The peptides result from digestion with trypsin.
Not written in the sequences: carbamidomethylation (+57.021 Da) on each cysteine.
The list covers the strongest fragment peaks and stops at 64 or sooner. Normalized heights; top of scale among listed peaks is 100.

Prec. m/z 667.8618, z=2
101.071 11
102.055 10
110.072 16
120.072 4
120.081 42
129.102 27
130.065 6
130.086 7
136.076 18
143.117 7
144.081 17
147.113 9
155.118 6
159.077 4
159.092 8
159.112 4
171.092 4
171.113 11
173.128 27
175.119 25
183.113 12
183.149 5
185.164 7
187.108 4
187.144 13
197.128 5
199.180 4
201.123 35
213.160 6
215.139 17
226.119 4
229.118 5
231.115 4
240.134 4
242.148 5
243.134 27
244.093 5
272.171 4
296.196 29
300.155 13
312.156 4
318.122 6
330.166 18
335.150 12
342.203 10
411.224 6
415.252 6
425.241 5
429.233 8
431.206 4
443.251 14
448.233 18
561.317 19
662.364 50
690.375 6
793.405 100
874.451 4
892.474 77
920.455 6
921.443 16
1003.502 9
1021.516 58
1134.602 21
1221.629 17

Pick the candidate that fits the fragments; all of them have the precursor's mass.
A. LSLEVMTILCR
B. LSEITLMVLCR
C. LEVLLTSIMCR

It's A: LSLEVMTILCR. The b and y ions that match come to 12 for A, 9 for B and 5 for C.

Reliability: very high, 99%
What each peak is: 793.41 (y6), 892.47 (y7), 1021.52 (y8), 662.36 (y5), 201.12 (b2), 296.20 (b3-H2O), 173.13 (a2), 243.13 (internal LE), 175.12 (y1), 1134.60 (y9), 561.32 (y4), 330.17 (internal SLE), 448.23 (y3), 215.14 (internal TI), 1221.63 (y10), 443.25 (b4), 187.14 (internal TI-CO), 335.15 (y2), 183.11 (b2-H2O), 342.20 (internal LEV), 102.06 (immonium E), 1003.50 (y8-H2O), 429.23 (internal SLEV), 318.12 (y2-NH3), 415.25 (a4), 229.12 (internal EV), 425.24 (b4-H2O), 197.13 (internal TI-H2O), 231.12 (internal VM), 431.21 (y3-NH3), 312.16 (internal SLE-H2O)